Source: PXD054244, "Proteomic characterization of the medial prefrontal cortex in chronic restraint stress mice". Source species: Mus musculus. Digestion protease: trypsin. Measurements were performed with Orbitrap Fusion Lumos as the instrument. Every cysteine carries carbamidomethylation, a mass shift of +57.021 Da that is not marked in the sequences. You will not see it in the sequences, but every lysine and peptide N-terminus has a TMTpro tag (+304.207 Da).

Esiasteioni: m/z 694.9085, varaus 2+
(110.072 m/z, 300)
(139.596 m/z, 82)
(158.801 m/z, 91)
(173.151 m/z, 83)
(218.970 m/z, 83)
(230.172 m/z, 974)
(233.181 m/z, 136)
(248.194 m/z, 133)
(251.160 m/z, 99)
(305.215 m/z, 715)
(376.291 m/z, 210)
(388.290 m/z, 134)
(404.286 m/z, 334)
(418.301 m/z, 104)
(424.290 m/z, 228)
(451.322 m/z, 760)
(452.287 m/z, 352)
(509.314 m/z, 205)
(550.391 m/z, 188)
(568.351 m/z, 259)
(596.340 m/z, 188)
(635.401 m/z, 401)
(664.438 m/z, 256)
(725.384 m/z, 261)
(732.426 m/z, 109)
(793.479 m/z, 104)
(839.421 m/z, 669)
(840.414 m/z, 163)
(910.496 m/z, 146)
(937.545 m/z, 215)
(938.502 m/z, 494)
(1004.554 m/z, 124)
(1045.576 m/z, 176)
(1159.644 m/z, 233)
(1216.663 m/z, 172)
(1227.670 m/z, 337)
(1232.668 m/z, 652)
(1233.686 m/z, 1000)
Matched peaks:
451.322 → y1
550.391 → y2
664.438 → y3
793.479 → y4
937.545 → y6
452.287 → b1
509.314 → b2
596.340 → b3
725.384 → b4
839.421 → b5
938.502 → b6
424.290 → a1
568.351 → a3
910.496 → a6
305.215 → intact tag
Best candidate: FGSENVK (prob. 99%)
Mods: only the fixed ones
Theoretical neutral mass: 1387.7957 Da
Share of listed intensity explained: 45%
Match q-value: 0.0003
From protein: Dedicator of cytokinesis protein 9 (Dock9, Q8BIK4)
Position in protein: 1826-1832
Protein's organism: Mus musculus
Precursor neutral mass: 1387.802 Da
Order not shown by the fragments: none